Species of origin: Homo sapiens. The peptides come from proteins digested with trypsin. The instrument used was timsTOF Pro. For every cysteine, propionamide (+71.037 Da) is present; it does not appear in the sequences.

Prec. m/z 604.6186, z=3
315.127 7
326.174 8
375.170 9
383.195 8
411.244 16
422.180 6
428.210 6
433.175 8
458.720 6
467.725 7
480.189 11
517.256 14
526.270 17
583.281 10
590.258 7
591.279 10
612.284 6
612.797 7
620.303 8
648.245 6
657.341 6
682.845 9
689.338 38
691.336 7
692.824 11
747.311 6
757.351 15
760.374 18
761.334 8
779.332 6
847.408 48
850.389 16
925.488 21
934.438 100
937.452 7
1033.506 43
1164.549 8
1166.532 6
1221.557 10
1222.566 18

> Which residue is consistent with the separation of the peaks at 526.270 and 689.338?
The residue mass of tyrosine (Y) is 163.063, which matches the gap of 163.068.

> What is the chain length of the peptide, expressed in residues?
Length: 17 residues.

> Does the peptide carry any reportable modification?
No modification to report.

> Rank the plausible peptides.
IGEGAYGMVSSAYDHVR
Est. probability: 0.99

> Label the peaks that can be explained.
375.170 is int(GMVS); 411.244 is y3; 428.210 is b5; 458.720 is y8-H2O(2+); 467.725 is y8(2+); 517.256 is y9(2+); 526.270 is y4; 591.279 is b6; 689.338 is y5; 692.824 is y12(2+); 760.374 is y6; 761.334 is b8-H2O; 779.332 is b8; 847.408 is y7; 934.438 is y8; 1033.506 is y9; 1164.549 is y10; 1221.557 is y11

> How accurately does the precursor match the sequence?
Error in ppm: +1.7 (calculated m/z 604.6176).